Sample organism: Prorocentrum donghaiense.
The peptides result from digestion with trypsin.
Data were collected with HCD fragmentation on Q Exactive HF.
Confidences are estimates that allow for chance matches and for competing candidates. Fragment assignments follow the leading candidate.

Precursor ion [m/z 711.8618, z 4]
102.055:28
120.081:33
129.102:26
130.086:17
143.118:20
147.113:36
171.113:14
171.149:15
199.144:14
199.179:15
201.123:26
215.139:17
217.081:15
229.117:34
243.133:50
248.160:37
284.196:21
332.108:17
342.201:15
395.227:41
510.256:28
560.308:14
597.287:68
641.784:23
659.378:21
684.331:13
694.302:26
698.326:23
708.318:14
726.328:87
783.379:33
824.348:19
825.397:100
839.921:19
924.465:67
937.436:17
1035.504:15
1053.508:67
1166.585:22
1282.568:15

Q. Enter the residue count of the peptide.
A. Residues: 28.

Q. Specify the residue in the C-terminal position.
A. Lysine [K].

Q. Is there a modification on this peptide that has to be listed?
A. Modifications to report: none.

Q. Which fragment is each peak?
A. y1 = 147.113; y2 = 248.160; y3 = 395.227; y4 = 510.256; y5 = 597.287; y6 = 726.328; y7 = 825.397; y8 = 924.465; y9 = 1053.508; y10 = 1166.585; b8 = 824.348; b9 = 937.436; b14 = 1282.568; b14^2 = 641.784; b15^2 = 698.326; b17^2 = 783.379; b18^2 = 839.921; y1-H2O = 129.102; y1-NH3 = 130.086; y6-H2O = 708.318; y9-H2O = 1035.504; internal LG-CO = 143.118; internal LG = 171.113; internal VV-CO = 171.149; internal VV = 199.144; internal EV-CO = 201.123; internal LE-CO = 215.139; internal ES = 217.081; internal EV = 229.117; internal LE = 243.133; internal GII = 284.196; internal ESD = 332.108; internal LEV = 342.201; immonium E = 102.055; immonium F = 120.081

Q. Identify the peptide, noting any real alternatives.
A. DDKAHDAALGSGSGIIGLLEVVESDFTK
Confidence: 99%

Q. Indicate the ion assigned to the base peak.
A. m/z 825.397 is labelled y7, which refers to the last 7 residues (VESDFTK), charge 1+.

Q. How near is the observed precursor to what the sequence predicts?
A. Calculated m/z 711.8620 implies an error of -0.3 ppm.

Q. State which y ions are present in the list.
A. y1, y2, y3, y4, y5, y6, y7, y8, y9 and y10.

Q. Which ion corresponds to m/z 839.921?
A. m/z 839.921 represents b18^2, namely the first 18 residues (DDKAHDAALGSGSGIIGL), charge 2+.